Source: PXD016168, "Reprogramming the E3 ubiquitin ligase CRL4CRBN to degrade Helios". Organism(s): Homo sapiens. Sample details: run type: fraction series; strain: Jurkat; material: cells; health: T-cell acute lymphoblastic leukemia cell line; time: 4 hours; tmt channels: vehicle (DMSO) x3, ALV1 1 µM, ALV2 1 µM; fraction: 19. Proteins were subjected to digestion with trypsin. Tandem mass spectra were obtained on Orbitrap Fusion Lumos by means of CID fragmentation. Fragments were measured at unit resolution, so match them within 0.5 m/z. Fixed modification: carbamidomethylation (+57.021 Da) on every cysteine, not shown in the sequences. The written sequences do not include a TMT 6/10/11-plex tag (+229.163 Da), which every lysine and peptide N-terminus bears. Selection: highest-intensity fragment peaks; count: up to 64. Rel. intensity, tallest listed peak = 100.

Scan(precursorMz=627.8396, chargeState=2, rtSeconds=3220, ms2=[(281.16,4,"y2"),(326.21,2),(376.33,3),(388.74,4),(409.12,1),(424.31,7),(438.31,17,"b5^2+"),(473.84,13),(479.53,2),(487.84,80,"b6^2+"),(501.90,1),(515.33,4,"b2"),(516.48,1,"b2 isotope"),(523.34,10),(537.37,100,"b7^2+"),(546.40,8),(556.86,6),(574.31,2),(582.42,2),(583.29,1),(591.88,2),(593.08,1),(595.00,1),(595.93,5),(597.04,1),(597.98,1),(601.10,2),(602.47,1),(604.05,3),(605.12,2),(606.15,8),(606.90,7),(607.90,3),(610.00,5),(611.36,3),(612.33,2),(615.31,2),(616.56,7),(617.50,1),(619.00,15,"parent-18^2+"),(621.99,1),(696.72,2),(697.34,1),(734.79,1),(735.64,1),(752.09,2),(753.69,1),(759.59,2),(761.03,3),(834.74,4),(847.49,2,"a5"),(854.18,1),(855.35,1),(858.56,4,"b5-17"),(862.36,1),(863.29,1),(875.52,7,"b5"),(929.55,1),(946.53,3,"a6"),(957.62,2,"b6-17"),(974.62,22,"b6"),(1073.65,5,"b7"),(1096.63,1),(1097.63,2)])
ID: RETCVVVY
Probability: 0.99
Competing matches: -
Theoretical neutral mass: 1253.6641 Da | Precursor error: +0.4 ppm | Backbone bonds with an ion: 4 of 7 | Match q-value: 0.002 | Source protein: Survival motor neuron protein (SMN1, Q16637) | Protein positions: 120-127 | Species: Homo sapiens